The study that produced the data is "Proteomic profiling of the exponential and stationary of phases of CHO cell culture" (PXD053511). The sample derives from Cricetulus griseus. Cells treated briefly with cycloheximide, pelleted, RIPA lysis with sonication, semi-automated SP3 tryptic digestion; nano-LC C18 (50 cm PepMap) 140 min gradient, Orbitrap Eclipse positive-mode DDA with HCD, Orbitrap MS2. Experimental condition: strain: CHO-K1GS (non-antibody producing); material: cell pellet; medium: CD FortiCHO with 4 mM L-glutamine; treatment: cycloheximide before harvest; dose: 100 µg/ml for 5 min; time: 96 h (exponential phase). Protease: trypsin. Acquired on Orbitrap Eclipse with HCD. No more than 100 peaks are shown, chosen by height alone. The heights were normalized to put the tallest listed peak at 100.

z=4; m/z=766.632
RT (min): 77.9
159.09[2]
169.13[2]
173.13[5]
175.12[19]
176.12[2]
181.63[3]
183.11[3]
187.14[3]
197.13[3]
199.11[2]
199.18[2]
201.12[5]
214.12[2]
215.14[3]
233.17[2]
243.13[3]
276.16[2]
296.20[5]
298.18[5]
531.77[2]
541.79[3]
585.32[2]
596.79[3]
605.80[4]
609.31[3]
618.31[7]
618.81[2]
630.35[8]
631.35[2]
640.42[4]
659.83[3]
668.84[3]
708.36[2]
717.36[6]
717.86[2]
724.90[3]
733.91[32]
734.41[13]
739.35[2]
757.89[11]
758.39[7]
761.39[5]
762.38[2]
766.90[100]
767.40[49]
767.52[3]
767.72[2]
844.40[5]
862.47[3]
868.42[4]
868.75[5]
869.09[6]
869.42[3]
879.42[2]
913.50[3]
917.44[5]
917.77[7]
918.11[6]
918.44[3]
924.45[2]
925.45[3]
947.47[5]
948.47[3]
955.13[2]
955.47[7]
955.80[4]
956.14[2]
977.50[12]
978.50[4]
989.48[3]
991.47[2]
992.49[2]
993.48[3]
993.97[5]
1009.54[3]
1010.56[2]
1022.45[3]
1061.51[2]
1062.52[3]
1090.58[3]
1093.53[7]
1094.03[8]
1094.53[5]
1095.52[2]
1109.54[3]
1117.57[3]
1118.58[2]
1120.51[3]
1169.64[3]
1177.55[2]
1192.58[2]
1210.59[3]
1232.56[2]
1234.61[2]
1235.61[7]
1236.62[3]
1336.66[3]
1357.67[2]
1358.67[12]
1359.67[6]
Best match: VTLFSDSKPLGSEDIDNQGLWMPKEEK
Probability: 90%
PTMs: none
Chemical formula: C135H211N33O46S
Monoisotopic mass: 3062.4907 Da
Intensity explained: 24%
Cleavages seen: 9 of 26
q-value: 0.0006
Organism: Cricetulus griseus
Fragment matches: 276.16 = y2, 630.35 = y5, 761.39 = y6, 947.47 = y7, 1117.57 = y9, 1093.53 = y19^2+, 868.42 = y23^3+, 917.44 = y24^3+, 955.13 = y25^3+, 201.12 = b2, 1192.58 = y21-NH3^2+, 183.11 = b2-H2O, 296.20 = b3-H2O, 993.48 = b19-H2O^2+, 993.97 = b19-NH3^2+, 173.13 = a2, 159.09 = immonium W, 631.35 = y5 13C, 762.38 = y6 13C, 868.75 = y23^3+ 13C, 869.09 = y23^3+ 13C2, 869.42 = y23^3+ 13C3, 917.77 = y24^3+ 13C, 918.11 = y24^3+ 13C2, 918.44 = y24^3+ 13C3, 948.47 = y7 13C, 955.47 = y25^3+ 13C, 955.80 = y25^3+ 13C2, 956.14 = y25^3+ 13C3, 1094.03 = y19^2+ 13C, 1094.53 = y19^2+ 13C2, 1118.58 = y9 13C